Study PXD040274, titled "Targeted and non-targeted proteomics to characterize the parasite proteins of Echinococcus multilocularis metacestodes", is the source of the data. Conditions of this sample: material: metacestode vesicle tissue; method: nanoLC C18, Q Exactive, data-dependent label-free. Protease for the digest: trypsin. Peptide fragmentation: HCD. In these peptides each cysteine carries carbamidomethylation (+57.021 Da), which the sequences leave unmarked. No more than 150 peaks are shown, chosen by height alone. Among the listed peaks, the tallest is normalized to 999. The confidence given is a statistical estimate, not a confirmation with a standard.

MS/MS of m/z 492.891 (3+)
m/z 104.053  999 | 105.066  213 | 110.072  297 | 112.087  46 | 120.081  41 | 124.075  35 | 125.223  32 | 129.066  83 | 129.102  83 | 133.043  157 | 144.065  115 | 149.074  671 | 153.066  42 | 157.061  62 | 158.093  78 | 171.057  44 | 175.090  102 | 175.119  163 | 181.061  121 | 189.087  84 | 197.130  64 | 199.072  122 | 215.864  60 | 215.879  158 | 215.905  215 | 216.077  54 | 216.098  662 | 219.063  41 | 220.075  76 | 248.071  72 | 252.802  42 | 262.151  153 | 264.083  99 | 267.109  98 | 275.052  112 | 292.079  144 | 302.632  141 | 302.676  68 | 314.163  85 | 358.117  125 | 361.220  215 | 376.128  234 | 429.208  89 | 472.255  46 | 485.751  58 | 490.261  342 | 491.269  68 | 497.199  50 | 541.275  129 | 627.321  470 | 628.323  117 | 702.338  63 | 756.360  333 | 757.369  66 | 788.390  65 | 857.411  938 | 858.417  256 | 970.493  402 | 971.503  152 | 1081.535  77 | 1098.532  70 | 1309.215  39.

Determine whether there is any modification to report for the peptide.
No, none.

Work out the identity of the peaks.
104.053 [M immonium]; 110.072 [H immonium]; 112.087 [R-17 immonium]; 133.043 [C(cam) immonium]; 158.093 [y1-17]; 175.119 [y1]; 216.098 [int(SQ)]; 220.075 [int(CS-28)]; 248.071 [int(CS)]; 262.151 [y2]; 264.083 [a2]; 267.109 [int(EH)]; 292.079 [b2]; 314.163 [y5(2+)]; 358.117 [int(CSQ-18)]; 361.220 [y3]; 376.128 [int(CSQ)]; 429.208 [y7(2+)]; 472.255 [y4-18]; 485.751 [y8(2+)]; 490.261 [y4]; 491.269 [y4 iso1]; 497.199 [int(TEHE)]; 627.321 [y5]; 628.323 [y5 iso1]; 756.360 [y6]; 757.369 [y6 iso1]; 857.411 [y7]; 858.417 [y7 iso1]; 970.493 [y8]; 971.503 [y8 iso1]; 1081.535 [y9-17]

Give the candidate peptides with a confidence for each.
MCSQITEHEVSR [near certain]

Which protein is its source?
Mitochondrial-processing peptidase subunit beta (EmuJ_000113700, A0A087VZ00), residues 370 to 381.